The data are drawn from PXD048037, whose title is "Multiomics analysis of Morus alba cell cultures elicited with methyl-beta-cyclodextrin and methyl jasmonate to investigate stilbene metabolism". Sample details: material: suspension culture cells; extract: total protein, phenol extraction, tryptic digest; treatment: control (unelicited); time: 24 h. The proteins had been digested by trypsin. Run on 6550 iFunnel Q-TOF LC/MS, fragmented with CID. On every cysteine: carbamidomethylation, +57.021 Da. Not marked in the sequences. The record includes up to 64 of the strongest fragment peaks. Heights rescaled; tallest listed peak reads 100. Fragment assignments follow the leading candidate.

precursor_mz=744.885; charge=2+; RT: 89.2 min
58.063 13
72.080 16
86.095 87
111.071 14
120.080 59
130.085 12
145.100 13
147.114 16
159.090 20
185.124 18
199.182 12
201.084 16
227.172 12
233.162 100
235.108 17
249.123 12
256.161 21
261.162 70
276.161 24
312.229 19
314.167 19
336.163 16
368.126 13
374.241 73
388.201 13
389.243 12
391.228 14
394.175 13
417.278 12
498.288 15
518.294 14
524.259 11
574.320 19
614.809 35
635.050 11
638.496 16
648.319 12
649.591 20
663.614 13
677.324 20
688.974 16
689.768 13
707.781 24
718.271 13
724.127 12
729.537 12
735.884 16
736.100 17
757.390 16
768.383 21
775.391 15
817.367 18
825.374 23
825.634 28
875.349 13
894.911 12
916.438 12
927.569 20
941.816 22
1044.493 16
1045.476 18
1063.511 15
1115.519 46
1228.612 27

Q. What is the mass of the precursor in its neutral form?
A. Neutral mass: 1487.755 Da; formula: (m/z − 1.00728) × 2.

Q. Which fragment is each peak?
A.
- 147.114: y1 +K
- 276.161: y2 +E
- 389.243: y3 +L
- 768.383: y6 +TYD
- 1044.493: y8 +EF
- 1115.519: y9 +A
- 1228.612: y10 +L
- 614.809: y10(2+)
- 261.162: b2 +FL
- 374.241: b3 +L
- 574.320: b5 +AE
- 130.085: y1-NH3
- 233.162: a2
- 735.884: precursor-H2O(2+)
- 249.123: int FT
- 86.095: Imm-L/I
- 120.080: Imm-F

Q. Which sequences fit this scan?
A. FLLAEFTYDLEK
Estimated confidence: firm

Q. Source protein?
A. SUN domain-containing protein (L484_012197, W9R9S3, Morus notabilis), residues 392 to 403.

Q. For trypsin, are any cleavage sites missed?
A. It has none.

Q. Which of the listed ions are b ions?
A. b2, b3 and b5.

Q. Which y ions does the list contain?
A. y1, y2, y3, y6, y8, y9 and y10.